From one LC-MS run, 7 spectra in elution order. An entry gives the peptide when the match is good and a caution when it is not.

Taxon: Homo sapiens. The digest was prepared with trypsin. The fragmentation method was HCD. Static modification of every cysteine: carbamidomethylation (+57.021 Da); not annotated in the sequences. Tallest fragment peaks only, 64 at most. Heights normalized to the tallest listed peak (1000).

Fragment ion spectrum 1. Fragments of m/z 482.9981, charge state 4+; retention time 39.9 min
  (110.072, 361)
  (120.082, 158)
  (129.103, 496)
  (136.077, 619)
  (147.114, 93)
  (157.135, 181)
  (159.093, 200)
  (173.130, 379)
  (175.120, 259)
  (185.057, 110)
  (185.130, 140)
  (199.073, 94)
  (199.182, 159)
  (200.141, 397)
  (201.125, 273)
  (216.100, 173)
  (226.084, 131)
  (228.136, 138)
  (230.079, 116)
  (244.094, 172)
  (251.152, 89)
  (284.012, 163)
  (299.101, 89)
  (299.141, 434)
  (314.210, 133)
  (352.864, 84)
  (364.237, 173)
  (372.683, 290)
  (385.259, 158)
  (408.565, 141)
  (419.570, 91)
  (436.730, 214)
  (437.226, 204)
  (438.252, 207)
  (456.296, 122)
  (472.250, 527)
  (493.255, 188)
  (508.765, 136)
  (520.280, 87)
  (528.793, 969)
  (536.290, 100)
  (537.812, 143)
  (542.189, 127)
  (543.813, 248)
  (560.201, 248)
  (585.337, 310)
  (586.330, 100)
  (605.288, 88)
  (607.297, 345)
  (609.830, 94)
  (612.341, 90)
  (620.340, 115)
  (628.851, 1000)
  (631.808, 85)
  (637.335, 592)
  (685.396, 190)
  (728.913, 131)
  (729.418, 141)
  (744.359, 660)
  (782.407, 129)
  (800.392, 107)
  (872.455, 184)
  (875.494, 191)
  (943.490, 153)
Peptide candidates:
  NEDNSLSILAKHNGFNR (prob. 0.99)
Organism: Homo sapiens; Order not shown by the fragments: N1-E2, D3-N4, G14-N16
Fragment ions: 628.85 = y11++; 528.79 = y9++; 744.36 = y6; 472.25 = y8++; 200.14 = internal AK; 173.13 = internal SL-CO; 110.07 = Imm-H; 607.30 = y5; 585.34 = y10++; 372.68 = y6++; 201.13 = internal SL; 175.12 = y1; 560.20 = b5; 436.73 = y7++; 437.23 = internal KHNG; 685.40 = y12++; 493.26 = y4; 872.46 = y7; 157.14 = internal LA-CO; 216.10 = a2; 244.09 = b2; 120.08 = Imm-F; 943.49 = y8; 729.42 = y13++ isotope; 185.13 = internal LA; 314.21 = internal LSI; 728.91 = y13++; 226.08 = b2-H2O; 542.19 = b5-H2O; 230.08 = internal DN; 620.34 = y11-NH3++; 419.57 = y11+++; 520.28 = y9-NH3++; 352.86 = y9+++

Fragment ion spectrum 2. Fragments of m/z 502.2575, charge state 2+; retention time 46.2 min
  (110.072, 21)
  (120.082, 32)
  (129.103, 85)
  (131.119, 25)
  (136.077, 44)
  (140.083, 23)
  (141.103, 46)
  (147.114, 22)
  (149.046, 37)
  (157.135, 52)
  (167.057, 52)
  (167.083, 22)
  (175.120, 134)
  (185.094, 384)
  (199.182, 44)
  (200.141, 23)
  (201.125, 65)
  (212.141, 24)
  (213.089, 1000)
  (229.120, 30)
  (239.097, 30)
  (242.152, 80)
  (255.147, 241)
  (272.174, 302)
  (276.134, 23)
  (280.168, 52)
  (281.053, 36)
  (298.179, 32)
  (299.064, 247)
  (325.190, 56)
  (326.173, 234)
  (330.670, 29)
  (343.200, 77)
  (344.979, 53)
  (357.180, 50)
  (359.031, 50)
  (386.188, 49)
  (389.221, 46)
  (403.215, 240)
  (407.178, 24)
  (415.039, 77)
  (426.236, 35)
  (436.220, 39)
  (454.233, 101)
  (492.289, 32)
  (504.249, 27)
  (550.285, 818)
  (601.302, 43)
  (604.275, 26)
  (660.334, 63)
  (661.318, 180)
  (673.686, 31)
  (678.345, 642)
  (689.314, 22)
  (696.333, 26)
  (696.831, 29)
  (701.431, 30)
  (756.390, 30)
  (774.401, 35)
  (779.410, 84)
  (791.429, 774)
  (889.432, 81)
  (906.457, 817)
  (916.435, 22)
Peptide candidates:
  PDLQFMPR (prob. 0.99)
Organism: Homo sapiens; Order not shown by the fragments: none
Fragment ions: 213.09 = b2; 550.29 = y4; 906.46 = y7; 791.43 = y6; 678.35 = y5; 185.09 = a2; 272.17 = y2; 255.15 = y2-NH3; 403.22 = y3; 326.17 = b3; 661.32 = y5-NH3; 175.12 = y1; 454.23 = b4; 889.43 = y7-NH3; 242.15 = internal LQ; 201.13 = internal DL-CO; 357.18 = internal DLQ; 386.19 = y3-NH3; 389.22 = internal LQF; 601.30 = b5; 436.22 = b4-H2O; 774.40 = y6-NH3; 426.24 = a4; 298.18 = a3; 120.08 = Imm-F; 229.12 = internal DL; 504.25 = internal DLQF; 407.18 = internal QFM; 276.13 = internal QF

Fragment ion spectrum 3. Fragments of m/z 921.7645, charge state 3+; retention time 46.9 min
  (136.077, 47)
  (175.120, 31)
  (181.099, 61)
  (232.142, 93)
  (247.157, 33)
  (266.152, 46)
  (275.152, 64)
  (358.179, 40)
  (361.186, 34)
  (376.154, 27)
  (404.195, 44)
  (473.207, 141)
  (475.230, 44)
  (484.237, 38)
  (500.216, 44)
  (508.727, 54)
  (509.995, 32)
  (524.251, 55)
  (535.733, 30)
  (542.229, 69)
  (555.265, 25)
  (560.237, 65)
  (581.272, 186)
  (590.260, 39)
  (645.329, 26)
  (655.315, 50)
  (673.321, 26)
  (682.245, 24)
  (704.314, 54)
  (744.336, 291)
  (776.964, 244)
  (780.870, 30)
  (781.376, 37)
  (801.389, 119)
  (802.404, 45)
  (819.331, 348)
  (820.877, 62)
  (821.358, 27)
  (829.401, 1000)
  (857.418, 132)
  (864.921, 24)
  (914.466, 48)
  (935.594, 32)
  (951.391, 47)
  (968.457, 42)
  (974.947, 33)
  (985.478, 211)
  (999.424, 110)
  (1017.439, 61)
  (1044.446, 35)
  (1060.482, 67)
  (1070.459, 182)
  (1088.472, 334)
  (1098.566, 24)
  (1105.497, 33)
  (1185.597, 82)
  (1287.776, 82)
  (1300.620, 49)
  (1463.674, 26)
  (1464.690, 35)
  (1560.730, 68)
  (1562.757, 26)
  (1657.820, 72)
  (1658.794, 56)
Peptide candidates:
  [+42.0106]-LHEADNDPTAPPYDSIQIYGYEGR (prob. 0.99)
Organism: Homo sapiens; Order not shown by the fragments: L1-T9
Fragment ions: 829.40 = y14++; 819.33 = b7-H2O; 1088.47 = b10-H2O; 744.34 = y6; 985.48 = y8; 581.27 = y5; 473.21 = internal PPYD; 857.42 = y7; 232.14 = y2; 1185.60 = y10; 1560.73 = y13; 560.24 = internal PPYDS; 275.15 = b2-H2O; 820.88 = y14-NH3++; 1017.44 = b9-H2O; 181.10 = y3++; 524.25 = y4; 704.31 = b6-H2O; 1300.62 = y11; 136.08 = Imm-Y; 266.15 = internal APP; 475.23 = b4-H2O; 404.20 = b3-H2O; 968.46 = y8-NH3; 358.18 = internal PPY; 590.26 = b5-H2O; 484.24 = y8-H2O++; 781.38 = y13++ isotope; 361.19 = y3; 175.12 = y1; 780.87 = y13++; 376.15 = internal PYD; 673.32 = internal PPYDSI; 1463.67 = y12; 864.92 = y15++; 1098.57 = y9

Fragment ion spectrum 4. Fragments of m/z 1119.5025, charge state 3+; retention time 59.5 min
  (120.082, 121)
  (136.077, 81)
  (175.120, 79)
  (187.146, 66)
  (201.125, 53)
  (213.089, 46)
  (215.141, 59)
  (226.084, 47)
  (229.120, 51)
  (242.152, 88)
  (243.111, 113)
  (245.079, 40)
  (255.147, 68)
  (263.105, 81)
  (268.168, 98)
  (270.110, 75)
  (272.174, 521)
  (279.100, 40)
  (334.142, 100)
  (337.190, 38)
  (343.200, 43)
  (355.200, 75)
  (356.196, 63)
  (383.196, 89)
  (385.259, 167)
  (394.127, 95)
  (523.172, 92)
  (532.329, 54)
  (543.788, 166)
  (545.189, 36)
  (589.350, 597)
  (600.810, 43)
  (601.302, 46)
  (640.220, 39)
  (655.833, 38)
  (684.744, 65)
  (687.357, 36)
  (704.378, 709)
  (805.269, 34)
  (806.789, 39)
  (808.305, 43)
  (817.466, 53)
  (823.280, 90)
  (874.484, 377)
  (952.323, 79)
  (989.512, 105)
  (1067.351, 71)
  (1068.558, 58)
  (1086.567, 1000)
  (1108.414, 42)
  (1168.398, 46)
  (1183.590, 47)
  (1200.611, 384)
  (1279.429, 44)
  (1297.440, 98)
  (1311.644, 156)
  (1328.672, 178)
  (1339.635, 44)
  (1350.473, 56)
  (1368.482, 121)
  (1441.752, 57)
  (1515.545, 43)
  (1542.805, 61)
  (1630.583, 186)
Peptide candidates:
  YDDEGGGEEDTEAFDIATLQNPDGIN[+0.9840]GFLPR (prob. 0.50)
  YDDEGGGEEDTEAFDIATLQNPDGIN[+0.9840]GFIPR (prob. 0.50)
The I/L forms fit the peaks equally well.
Fragment ions, taking the likeliest candidate: 1086.57 = y10; 704.38 = y6; 589.35 = y5; 272.17 = y2; 1200.61 = y11; 874.48 = y8; 1630.58 = b15; 1328.67 = y12; 385.26 = y3; 543.79 = y10++; 1311.64 = y12-NH3; 1368.48 = b13; 120.08 = Imm-F; 243.11 = internal QN; 989.51 = y9; 334.14 = internal AFD; 1297.44 = b12; 394.13 = b3; 523.17 = b4; 823.28 = b8; 383.20 = internal PDGI; 242.15 = internal LQ; 263.11 = internal FD; 136.08 = Imm-Y; 952.32 = b9; 175.12 = y1; 270.11 = internal PDG; 1067.35 = b10; 255.15 = y2-NH3; 187.15 = internal TL-CO; 356.20 = internal LQN; 1542.81 = y14; 215.14 = internal TL; 1068.56 = y10-H2O; 1441.75 = y13; 1350.47 = b13-H2O; 532.33 = y4; 817.47 = y7; 201.13 = internal DI-CO; 229.12 = internal DI; 1183.59 = y11-NH3; 1168.40 = b11; 213.09 = internal PD; 1279.43 = b12-H2O; 600.81 = y11++; 1515.55 = b14; 343.20 = internal TLQ; 279.10 = b2; 245.08 = internal DE; 655.83 = y12-H2O++; 687.36 = y6-NH3; 805.27 = b8-H2O

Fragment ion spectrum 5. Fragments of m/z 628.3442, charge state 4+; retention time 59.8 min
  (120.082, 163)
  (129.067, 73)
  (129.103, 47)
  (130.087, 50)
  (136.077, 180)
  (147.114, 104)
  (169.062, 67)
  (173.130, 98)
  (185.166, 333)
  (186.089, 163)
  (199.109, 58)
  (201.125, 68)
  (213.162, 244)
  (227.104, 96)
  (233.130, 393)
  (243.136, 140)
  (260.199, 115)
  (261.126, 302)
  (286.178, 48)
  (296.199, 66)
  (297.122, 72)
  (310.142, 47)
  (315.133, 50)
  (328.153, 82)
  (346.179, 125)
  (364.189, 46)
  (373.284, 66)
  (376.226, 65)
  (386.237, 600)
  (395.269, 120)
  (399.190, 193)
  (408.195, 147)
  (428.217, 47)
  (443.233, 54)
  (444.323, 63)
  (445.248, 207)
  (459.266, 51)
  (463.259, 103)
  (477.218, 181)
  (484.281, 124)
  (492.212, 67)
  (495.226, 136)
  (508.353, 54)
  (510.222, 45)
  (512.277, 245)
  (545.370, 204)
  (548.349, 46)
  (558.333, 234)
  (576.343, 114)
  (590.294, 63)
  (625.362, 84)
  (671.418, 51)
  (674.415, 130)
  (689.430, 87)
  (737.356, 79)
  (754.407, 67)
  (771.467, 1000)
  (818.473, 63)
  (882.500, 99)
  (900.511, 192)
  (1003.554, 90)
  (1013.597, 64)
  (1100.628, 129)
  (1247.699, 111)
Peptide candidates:
  LVYSILEGQPYFSIEPETAIIK (prob. 0.99)
Organism: Homo sapiens; Order not shown by the fragments: L1-V2, G8-Q9, P10-Y11
Fragment ions: 771.47 = y7; 386.24 = y7++; 233.13 = internal PY-CO; 185.17 = a2; 261.13 = internal PY; 512.28 = internal PETAI; 213.16 = b2; 558.33 = b5-H2O; 445.25 = b4-H2O; 545.37 = y5; 399.19 = internal PETA; 900.51 = y8; 136.08 = Imm-Y; 186.09 = internal GQ; 120.08 = Imm-F; 408.20 = internal PYF; 243.14 = internal LE; 495.23 = internal PYFS; 674.42 = y6; 1100.63 = y10; 346.18 = internal YSI-H2O; 260.20 = y2; 576.34 = b5; 1247.70 = y11; 147.11 = y1; 463.26 = b4; 882.50 = y8-H2O; 173.13 = internal SI-CO; 227.10 = internal EP; 1003.55 = b9; 689.43 = b6; 625.36 = internal PETAII; 328.15 = internal PET; 737.36 = internal PYFSIE; 297.12 = internal EGQ-H2O; 201.13 = internal SI; 754.41 = y13++; 373.28 = y3; 376.23 = b3; 1013.60 = y9; 444.32 = y4; 818.47 = b7; 199.11 = internal EP-CO; 671.42 = b6-H2O; 130.09 = y1-NH3; 315.13 = internal EGQ; 286.18 = internal TAI; 310.14 = internal PET-H2O; 428.22 = internal LEGQ; 129.10 = y1-H2O; 548.35 = a5; 364.19 = internal YSI

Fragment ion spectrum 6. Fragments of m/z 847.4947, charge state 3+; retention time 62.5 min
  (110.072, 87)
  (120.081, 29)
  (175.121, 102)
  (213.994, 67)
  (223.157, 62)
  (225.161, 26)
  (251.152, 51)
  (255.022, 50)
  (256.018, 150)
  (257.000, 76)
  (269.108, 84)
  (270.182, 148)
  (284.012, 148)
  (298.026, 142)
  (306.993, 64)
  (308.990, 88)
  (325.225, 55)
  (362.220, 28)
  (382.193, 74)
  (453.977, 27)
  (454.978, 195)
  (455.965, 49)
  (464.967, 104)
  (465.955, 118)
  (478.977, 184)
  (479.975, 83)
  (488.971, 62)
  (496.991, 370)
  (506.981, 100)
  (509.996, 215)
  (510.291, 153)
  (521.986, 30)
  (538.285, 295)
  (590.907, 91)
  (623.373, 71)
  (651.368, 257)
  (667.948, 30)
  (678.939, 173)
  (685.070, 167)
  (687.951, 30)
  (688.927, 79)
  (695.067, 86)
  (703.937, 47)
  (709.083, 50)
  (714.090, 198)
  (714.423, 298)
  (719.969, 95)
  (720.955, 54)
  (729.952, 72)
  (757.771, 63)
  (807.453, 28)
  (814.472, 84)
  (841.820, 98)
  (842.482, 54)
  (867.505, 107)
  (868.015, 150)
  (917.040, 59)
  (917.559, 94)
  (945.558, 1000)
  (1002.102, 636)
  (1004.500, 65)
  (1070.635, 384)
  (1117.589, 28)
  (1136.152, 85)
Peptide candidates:
  VGLMHIGVFILLLLSGERNFGVR (prob. 0.90)
Organism: Homo sapiens; Order not shown by the fragments: G2-L3, F9-L13, L14-V22
Fragment ions: 945.56 = y17++; 1002.10 = y18++; 1070.64 = y19++; 538.29 = b5; 651.37 = b6; 510.29 = a5; 868.02 = y15++ isotope; 270.18 = b3; 867.51 = y15++; 175.12 = y1; 841.82 = parent-NH3+++; 110.07 = Imm-H; 1136.15 = y20++; 814.47 = y22+++; 269.11 = internal MH; 382.19 = internal LMH; 623.37 = a6; 1004.50 = y9-NH3; 757.77 = y20+++; 223.16 = internal HI-CO; 917.04 = y16++; 251.15 = internal HI; 703.94 = b13++; 120.08 = Imm-F; 1117.59 = y10-NH3; 807.45 = b8

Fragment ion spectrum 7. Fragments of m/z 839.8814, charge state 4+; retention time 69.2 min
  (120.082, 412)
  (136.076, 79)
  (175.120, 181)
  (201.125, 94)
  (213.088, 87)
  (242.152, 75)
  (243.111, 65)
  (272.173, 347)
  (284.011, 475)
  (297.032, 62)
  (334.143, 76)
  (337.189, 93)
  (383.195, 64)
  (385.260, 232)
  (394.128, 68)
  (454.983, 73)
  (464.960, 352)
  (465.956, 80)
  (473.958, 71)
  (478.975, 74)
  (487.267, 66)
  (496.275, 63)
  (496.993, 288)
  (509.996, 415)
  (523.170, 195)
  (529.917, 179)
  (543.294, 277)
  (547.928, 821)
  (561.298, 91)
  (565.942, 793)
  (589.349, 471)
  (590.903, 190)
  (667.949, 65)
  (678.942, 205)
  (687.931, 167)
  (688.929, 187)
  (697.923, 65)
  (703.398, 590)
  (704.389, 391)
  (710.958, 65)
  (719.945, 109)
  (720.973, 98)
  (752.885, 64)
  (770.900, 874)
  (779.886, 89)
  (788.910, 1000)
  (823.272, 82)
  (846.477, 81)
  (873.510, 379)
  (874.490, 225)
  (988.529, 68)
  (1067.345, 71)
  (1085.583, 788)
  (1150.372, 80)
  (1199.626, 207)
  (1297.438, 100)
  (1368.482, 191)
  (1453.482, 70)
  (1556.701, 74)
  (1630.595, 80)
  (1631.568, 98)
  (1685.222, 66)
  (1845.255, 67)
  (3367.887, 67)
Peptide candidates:
  YDDEGGGEEDTEAFDIATLQNPDGINGFLPR as its M+1 isotope (prob. 0.75)
  YDDEGGGEEDTEAFDIATLQ[+0.9840]NPDGINGFLPR (prob. 0.05)
  YDDEGGGEEDTEAFDIATLQ[+0.9840]NPDGINGFIPR (prob. 0.05)
Fragment ions, taking the likeliest candidate: 1085.58 = y10; 703.40 = y6; 589.35 = y5; 120.08 = Imm-F; 873.51 = y8; 272.17 = y2; 543.29 = y10++; 385.26 = y3; 1199.63 = y11; 523.17 = b4; 1368.48 = b13; 175.12 = y1; 1297.44 = b12; 823.27 = b8; 1630.60 = b15; 136.08 = Imm-Y; 334.14 = internal AFD; 1067.35 = b10; 988.53 = y9; 394.13 = b3; 383.20 = internal PDGI